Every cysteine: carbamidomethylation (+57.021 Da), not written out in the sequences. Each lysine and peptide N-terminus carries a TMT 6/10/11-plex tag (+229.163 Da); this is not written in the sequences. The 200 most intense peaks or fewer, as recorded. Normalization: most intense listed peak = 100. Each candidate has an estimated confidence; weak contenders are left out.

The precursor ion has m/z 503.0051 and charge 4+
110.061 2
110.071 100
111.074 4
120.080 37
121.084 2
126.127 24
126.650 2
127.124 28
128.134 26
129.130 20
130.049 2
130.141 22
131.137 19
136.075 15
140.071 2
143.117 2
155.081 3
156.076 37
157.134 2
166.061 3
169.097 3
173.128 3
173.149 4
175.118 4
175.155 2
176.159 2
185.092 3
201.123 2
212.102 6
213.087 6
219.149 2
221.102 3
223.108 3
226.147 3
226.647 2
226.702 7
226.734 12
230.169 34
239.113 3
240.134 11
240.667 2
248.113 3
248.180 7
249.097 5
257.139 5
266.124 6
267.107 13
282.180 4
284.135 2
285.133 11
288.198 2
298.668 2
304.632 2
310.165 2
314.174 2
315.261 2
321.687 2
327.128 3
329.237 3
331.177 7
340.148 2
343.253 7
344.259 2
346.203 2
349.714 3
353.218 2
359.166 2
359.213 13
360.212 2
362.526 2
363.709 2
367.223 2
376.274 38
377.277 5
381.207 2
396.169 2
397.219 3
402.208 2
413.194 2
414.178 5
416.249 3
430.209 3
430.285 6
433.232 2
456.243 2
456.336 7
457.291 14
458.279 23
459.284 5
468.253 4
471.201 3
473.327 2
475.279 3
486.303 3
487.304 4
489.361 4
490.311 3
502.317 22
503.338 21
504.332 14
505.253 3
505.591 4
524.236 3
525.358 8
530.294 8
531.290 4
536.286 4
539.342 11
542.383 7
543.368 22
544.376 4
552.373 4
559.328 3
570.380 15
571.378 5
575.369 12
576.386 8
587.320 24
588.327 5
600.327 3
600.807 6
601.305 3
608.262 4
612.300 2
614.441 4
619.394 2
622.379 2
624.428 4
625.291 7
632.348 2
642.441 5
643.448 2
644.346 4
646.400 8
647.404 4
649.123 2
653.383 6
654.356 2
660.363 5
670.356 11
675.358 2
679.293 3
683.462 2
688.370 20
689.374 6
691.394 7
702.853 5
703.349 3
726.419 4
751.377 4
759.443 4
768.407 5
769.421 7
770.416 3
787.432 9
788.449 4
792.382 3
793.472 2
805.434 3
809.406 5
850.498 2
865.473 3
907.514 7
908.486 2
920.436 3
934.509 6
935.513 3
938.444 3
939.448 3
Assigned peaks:
m/z 156.076: y1
m/z 284.135: y2
m/z 397.219: y3
m/z 468.253: y4
m/z 809.406: y7
m/z 938.444: y8
m/z 359.213: b1
m/z 458.279: b2
m/z 587.320: b3
m/z 688.370: b4
m/z 787.432: b5
m/z 934.509: b6
m/z 536.286: b7^2
m/z 600.807: b8^2
m/z 702.853: b10^2
m/z 266.124: y2-H2O
m/z 267.107: y2-NH3
m/z 792.382: y7-NH3
m/z 920.436: y8-H2O
m/z 670.356: b4-H2O
m/z 769.421: b5-H2O
m/z 430.285: a2
m/z 559.328: a3
m/z 759.443: a5
m/z 173.128: internal TV-CO
m/z 201.123: internal TV
m/z 257.139: internal FH-CO
m/z 285.133: internal FH
m/z 396.169: internal FHE-H2O
m/z 413.194: internal FGHA
m/z 414.178: internal FHE
m/z 471.201: internal HEFG
m/z 110.071: imm. H
m/z 120.080: imm. F
m/z 230.169: tag ion
m/z 126.127: tag reporter
m/z 127.124: tag reporter
m/z 128.134: tag reporter
m/z 129.130: tag reporter
m/z 130.141: tag reporter
m/z 131.137: tag reporter
m/z 111.074: imm. H+i
m/z 121.084: imm. F+i
m/z 360.212: b1+i
m/z 459.284: b2+i
m/z 588.327: b3+i
m/z 601.305: b8^2+i
m/z 689.374: b4+i
m/z 703.349: b10^2+i
m/z 770.416: b5-H2O+i
m/z 788.449: b5+i
m/z 935.513: b6+i
m/z 939.448: y8+i
Plausible peptides:
1) EVETVFHEFGHALQH (99%)
Chemical formula: C89[13C]4H134N23[15N]O26 | Calculated monoisotopic mass: 2008.0006 Da | Share of listed intensity explained: 52% | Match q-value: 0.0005

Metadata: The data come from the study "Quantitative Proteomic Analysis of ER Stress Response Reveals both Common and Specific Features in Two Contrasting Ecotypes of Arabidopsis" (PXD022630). Organism: Arabidopsis thaliana. Sample details: material: whole seedlings. Protein digestion was performed with trypsin. MS instrument: Q Exactive | fragmentation: HCD.